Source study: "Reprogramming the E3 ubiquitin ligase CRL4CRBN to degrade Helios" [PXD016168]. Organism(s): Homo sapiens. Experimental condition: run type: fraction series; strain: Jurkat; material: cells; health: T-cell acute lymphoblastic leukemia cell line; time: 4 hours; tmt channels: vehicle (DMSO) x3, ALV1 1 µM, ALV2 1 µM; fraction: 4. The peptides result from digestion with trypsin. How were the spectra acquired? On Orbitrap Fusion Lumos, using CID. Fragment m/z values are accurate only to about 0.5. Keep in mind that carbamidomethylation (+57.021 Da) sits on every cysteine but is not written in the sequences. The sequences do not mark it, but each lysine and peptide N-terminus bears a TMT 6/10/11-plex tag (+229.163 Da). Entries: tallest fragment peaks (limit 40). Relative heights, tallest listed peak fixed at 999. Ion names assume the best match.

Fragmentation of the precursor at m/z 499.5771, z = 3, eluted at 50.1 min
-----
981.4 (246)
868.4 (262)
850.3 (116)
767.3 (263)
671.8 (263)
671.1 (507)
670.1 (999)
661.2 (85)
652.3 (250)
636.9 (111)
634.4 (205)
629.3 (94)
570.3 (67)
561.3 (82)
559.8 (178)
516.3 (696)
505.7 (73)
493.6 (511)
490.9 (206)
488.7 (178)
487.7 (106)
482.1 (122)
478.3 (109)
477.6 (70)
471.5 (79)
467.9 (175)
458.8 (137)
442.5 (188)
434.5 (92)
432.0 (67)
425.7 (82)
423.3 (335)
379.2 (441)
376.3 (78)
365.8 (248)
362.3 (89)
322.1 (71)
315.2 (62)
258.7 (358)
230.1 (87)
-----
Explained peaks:
| m/z | ion |
|---|---|
| 322.1 | y2 |
| 379.2 | y3 |
| 516.3 | y4 |
| 258.7 | y4^2 |
| 629.3 | y5 |
| 315.2 | y5^2 |
| 365.8 | y6^2 |
| 423.3 | y7^2 |
| 652.3 | b3 |
| 767.3 | b4 |
| 868.4 | b5 |
| 434.5 | b5^2 |
| 981.4 | b6 |
| 559.8 | b7^2 |
| 634.4 | b3-18 |
| 850.3 | b5-18 |
| 425.7 | b5-18^2 |
| 493.6 | prec-18^3 |
Best match: CFDDTIHGFR
Confidence: almost certain
Mods: only the fixed ones; Mass error: +0.9 ppm; Matched intensity: 54%; Cleavages seen: 6 of 9; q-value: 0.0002; Source protein: Oxysterol-binding protein-related protein 1 (OSBPL1A, Q9BXW6); Residues: 303-312; Stretches of unproven order: C1-D3, F9-R10